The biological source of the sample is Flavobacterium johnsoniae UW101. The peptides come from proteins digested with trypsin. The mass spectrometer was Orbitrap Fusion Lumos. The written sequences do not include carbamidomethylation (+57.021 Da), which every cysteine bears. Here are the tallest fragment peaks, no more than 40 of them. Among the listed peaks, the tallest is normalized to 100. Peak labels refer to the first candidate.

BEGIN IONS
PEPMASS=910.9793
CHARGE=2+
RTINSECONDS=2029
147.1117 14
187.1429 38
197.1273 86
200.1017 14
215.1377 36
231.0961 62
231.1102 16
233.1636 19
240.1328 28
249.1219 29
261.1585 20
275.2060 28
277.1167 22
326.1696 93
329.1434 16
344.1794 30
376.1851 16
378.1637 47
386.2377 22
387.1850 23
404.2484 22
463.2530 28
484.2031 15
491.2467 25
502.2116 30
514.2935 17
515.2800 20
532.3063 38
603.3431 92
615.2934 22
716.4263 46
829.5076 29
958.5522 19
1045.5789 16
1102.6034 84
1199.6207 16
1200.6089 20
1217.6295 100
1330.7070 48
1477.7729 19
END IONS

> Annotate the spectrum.
1217.6295 = y11, 326.1696 = b3-H2O, 603.3431 = y5, 197.1273 = b2-H2O, 1102.6034 = y10, 231.0961 = int. TE, 1330.7070 = y12, 378.1637 = int. TEF, 716.4263 = y6, 187.1429 = a2, 532.3063 = y4, 215.1377 = b2, 344.1794 = b3, 249.1219 = int. EF-CO, 829.5076 = y7, 463.2530 = a4, 275.2060 = y2, 491.2467 = b4, 387.1850 = int. GSEI, 386.2377 = y3-H2O, 404.2484 = y3, 277.1167 = int. EF, 1200.6089 = b11-H2O, 515.2800 = y4-NH3, 261.1585 = int. FL, 958.5522 = y8, 1477.7729 = y13, 233.1636 = int. FL-CO, 514.2935 = y4-H2O, 1045.5789 = y9, 329.1434 = int. AQE, 376.1851 = int. FLD, 1199.6207 = y11-H2O, 147.1117 = y1, 200.1017 = int. AQ

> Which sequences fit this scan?
ITEFLDGSEIIAQEKK 99%